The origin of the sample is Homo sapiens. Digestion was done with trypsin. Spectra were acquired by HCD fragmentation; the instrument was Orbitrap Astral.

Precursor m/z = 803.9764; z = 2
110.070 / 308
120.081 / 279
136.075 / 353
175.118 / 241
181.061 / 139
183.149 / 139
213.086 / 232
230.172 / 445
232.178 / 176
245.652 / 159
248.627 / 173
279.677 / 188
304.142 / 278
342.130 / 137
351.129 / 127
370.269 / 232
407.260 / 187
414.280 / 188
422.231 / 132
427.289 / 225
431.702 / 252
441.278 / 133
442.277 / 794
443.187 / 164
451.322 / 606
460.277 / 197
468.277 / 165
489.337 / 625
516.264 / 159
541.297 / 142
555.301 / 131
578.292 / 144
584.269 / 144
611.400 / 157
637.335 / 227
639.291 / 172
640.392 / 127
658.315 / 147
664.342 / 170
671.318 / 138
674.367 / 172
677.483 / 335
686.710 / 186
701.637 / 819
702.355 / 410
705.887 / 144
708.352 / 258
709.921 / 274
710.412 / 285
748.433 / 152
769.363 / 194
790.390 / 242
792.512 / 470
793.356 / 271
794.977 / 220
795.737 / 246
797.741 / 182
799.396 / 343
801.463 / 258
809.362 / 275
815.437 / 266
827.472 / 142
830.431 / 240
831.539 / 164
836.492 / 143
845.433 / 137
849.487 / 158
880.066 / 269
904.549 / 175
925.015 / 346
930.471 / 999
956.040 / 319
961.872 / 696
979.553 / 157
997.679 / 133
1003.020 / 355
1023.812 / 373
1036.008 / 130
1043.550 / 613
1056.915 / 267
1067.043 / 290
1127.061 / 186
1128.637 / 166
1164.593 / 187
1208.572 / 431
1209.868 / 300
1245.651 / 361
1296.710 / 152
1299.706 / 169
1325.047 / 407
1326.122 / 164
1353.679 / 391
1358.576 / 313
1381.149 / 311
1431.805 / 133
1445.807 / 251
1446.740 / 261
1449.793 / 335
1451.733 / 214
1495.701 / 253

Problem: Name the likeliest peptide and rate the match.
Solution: (tmtpro)-HMEIDIIK(tmtpro) (very high)

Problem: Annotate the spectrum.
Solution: 110.07 imm. H | 414.28 a1 | 442.28 b1 | 451.32 y1 | 555.30 b2-H2O | 674.37 a3 | 677.48 y3 | 702.36 b3 | 792.51 y4 | 794.98 precursor-H2O++ | 815.44 b4 | 930.47 b5 | 1043.55 b6

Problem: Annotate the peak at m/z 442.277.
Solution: m/z: 442.277 | Ion: b1 | Description: the first residue (H), charge 1+